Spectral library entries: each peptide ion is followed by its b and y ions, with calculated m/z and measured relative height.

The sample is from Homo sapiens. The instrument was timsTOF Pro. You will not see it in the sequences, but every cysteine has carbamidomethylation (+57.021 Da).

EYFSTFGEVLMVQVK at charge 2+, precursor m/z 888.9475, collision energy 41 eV
246.181 49.1 <y2>;
293.113 62.1 <b2>;
374.240 98.1 <y3>;
440.182 57.8 <b3>;
473.308 23.6 <y4>;
527.214 25.5 <b4>;
604.349 90.0 <y5>;
628.261 22.4 <b5>;
717.433 89.5 <y6>;
775.330 17.4 <b6>;
816.501 59.0 <y7>;
832.351 26.7 <b7>;
945.544 37.3 <y8>;
961.394 26.1 <b8>;
1002.565 100.0 <y9>;
1149.634 24.2 <y10>;
1173.546 23.0 <b10>;
1250.681 34.2 <y11>;
1304.587 24.8 <b11>;
1337.713 44.7 <y12>;
1484.782 18.6 <y13>;
1630.782 13.7 <b14>

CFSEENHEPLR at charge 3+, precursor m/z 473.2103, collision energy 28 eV
288.203 36.8 <y2>;
308.106 17.2 <b2>;
326.182 26.3 <y5++>;
383.204 45.5 <y6++>;
385.256 100.0 <y3>;
395.138 27.8 <b3>;
447.725 30.2 <y7++>;
512.246 37.8 <y8++>;
514.298 78.0 <y4>;
555.762 27.8 <y9++>;
629.297 27.3 <y10++>;
651.357 46.4 <y5>;
765.400 30.2 <y6>;
894.443 6.7 <y7>;
1110.517 21.1 <y9>

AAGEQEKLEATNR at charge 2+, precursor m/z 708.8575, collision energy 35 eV
289.162 61.3 <y2>;
329.146 57.3 <b4>;
390.210 85.4 <y3>;
457.204 69.3 <b5>;
461.247 54.7 <y4>;
586.247 89.4 <b6>;
590.289 65.3 <y5>;
703.373 100.0 <y6>;
714.342 48.0 <b7>;
827.426 42.7 <b8>;
831.468 80.0 <y7>;
956.468 82.7 <b9>;
960.511 34.7 <y8>;
1027.505 82.7 <b10>;
1088.569 26.7 <y9>

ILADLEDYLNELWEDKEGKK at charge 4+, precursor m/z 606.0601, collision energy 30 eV
298.213 43.4 <b3>;
332.229 59.3 <y3>;
413.239 54.9 <b4>;
510.261 70.8 <y8++>;
526.324 61.1 <b5>;
566.803 37.2 <y9++>;
631.325 36.3 <y10++>;
655.366 22.1 <b6>;
688.346 100.0 <y11++>;
744.888 51.3 <y12++>;
770.393 37.2 <b7>;
826.420 17.7 <y13++>;
833.436 17.7 <y7>;
883.933 38.1 <y14++>;
933.456 38.9 <b8>;
1004.997 28.3 <y16++>;
1019.516 11.5 <y8>;
1062.510 8.9 <y17++>;
1132.600 38.1 <y9>;
1261.642 26.5 <y10>;
1375.685 8.9 <y11>

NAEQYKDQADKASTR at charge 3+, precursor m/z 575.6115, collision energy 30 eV
315.130 51.9 <b3>;
363.199 61.5 <y3>;
374.701 31.9 <y7++>;
434.236 100.0 <y4>;
438.730 45.9 <y8++>;
443.188 18.5 <b4>;
489.220 49.6 <b8++>;
496.244 60.0 <y9++>;
560.291 38.5 <y10++>;
562.331 74.8 <y5>;
582.252 25.2 <b10++>;
606.252 7.4 <b5>;
641.823 83.7 <y11++>;
677.358 45.2 <y6>;
705.852 35.5 <y12++>;
748.395 22.2 <y7>;
770.374 15.6 <y13++>;
805.892 27.4 <y14++>;
876.453 20.7 <y8>;
977.432 25.9 <b8>;
991.480 28.1 <y9>;
1119.575 17.0 <y10>;
1282.639 31.1 <y11>